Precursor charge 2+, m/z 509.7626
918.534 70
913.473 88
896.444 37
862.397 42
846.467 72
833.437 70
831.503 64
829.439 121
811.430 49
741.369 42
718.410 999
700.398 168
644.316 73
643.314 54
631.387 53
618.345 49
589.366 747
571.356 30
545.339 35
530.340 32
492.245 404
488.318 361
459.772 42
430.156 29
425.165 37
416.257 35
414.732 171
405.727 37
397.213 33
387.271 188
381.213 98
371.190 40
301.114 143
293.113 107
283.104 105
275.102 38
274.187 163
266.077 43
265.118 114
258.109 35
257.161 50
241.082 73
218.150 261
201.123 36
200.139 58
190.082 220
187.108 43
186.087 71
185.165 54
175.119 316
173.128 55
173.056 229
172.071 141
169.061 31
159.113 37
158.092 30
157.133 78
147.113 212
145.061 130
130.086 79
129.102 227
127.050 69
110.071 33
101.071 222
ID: DGQETTLVR [99%]
Formula: C41H71N13O17
Theoretical neutral mass: 1017.5091 Da
Precursor error: +1.5 ppm
Bond coverage: 7 of 8
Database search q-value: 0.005
Measured neutral mass: 1017.511 Da
Specificity: one end was not made by the enzyme
Fragment matches: 175.119 y1, 274.187 y2, 387.271 y3, 488.318 y4, 589.366 y5, 718.410 y6, 846.467 y7, 173.056 b2, 301.114 b3, 430.156 b4, 158.092 y1-NH3, 257.161 y2-NH3, 571.356 y5-H2O, 700.398 y6-H2O, 829.439 y7-NH3, 414.732 y7-H2O++, 283.104 b3-H2O, 145.061 a2, 186.087 internal GQ, 258.109 internal QE, 101.071 imm Q

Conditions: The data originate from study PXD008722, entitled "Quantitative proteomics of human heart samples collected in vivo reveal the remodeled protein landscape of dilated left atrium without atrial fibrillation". Sample: Homo sapiens. Sample details: material: right atrium biopsy; clinical group: mitral valve regurgitation; fraction: 7. The peptides come from proteins digested with trypsin. Run on Q Exactive, fragmented with HCD.